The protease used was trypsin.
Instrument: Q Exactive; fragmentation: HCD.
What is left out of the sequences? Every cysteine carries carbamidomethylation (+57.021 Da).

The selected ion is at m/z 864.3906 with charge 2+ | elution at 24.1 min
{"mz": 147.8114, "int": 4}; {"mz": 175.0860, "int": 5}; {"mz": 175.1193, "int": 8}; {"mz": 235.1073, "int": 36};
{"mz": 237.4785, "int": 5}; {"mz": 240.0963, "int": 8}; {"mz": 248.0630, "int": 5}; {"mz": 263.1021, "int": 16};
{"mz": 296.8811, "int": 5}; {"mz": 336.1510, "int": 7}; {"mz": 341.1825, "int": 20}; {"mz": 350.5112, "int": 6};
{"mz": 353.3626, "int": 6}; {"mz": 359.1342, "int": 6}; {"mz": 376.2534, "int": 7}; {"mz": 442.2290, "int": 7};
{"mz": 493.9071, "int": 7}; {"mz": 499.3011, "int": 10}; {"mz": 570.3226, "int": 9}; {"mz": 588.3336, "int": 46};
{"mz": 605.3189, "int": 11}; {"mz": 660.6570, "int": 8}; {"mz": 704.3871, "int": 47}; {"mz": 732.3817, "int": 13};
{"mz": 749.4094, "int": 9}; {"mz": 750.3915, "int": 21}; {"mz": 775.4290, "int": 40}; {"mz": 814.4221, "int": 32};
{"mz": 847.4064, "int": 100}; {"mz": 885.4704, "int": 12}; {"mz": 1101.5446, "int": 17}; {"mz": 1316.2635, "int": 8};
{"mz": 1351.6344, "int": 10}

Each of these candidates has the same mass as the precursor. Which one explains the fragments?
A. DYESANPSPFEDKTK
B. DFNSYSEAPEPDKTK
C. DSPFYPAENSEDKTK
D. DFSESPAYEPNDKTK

Candidate B.

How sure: 0.99
Ions assigned: {"588.33": "y5", "235.11": "a2", "814.42": "y7", "341.18": "internal-PDK", "1101.54": "y10", "263.10": "b2", "885.47": "y8", "1351.63": "y12", "570.32": "y5-H2O", "376.25": "y3", "442.23": "internal-PDKT", "359.13": "b3-H2O"}